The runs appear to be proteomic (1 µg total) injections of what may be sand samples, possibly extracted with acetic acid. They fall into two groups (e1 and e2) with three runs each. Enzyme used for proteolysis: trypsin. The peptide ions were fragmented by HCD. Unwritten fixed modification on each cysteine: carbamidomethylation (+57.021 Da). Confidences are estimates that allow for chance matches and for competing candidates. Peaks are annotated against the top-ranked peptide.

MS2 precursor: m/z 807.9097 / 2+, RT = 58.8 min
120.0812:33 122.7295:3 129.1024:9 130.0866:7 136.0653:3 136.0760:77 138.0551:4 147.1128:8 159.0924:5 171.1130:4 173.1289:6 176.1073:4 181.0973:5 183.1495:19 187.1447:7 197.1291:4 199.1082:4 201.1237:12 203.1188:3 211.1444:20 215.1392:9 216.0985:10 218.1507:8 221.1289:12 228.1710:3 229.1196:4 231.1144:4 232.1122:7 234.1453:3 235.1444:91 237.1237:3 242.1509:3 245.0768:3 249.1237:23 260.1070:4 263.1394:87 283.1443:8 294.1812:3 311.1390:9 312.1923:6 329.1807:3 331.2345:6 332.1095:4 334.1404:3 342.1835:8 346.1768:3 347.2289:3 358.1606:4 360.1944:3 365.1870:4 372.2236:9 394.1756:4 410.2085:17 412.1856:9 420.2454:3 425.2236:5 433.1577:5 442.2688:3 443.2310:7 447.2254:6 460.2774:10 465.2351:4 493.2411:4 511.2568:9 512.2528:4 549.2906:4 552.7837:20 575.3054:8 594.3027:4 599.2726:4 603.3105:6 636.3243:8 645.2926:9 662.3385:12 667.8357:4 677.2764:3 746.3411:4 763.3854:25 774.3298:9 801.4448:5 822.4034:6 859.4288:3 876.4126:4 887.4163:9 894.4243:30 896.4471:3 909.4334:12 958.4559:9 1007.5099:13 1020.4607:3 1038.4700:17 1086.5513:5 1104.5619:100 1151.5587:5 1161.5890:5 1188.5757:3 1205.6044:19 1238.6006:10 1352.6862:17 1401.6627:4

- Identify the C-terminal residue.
  The residue is lysine (K).

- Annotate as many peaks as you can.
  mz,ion
1104.5619,y10
235.1444,a2
263.1394,b2
136.0760,Y immonium
120.0812,F immonium
894.4243,y8
763.3854,y7
249.1237,internal-FT
552.7837,y10^2+
211.1444,internal-PL
1205.6044,y11
183.1495,internal-PL-CO
410.2085,b3
1352.6862,y12
1007.5099,y9
221.1289,internal-FT-CO
201.1237,y2-NH3
662.3385,y6
460.2774,y4
412.1856,internal-YFT
129.1024,y1-H2O
511.2568,b4
311.1390,internal-YF
645.2926,internal-PLMTSD
283.1443,internal-YF-CO
218.1507,y2
342.1835,internal-PLM
147.1128,y1
575.3054,y5
443.2310,internal-TPLM
130.0866,y1-NH3
312.1923,internal-TPL
603.3105,y11^2+
331.2345,y3
1086.5513,y10-H2O
181.0973,internal-TP-H2O
433.1577,internal-TSDE
667.8357,y12-H2O^2+
594.3027,y11-H2O^2+
231.1144,internal-FT-H2O
493.2411,b4-H2O
332.1095,internal-SDE
358.1606,internal-DEL
876.4126,y8-H2O
171.1130,internal-TP-CO
394.1756,internal-YFT-H2O
199.1082,internal-TP
294.1812,internal-TPL-H2O
1188.5757,y11-NH3
346.1768,internal-FTP
442.2688,y4-H2O
245.0768,internal-DE

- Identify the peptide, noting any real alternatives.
  * VYFTPLMTSDELAK - high, 99%

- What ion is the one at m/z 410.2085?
  At m/z 410.2085: b3, corresponding to the first 3 residues (VYF), charge 1+.

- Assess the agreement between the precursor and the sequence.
  The theoretical value, m/z 807.9078, yields a relative error of +2.3 ppm.

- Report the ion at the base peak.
  The signal at m/z 1104.5619 is annotated y10: the last 10 residues (PLMTSDELAK), charge 1+.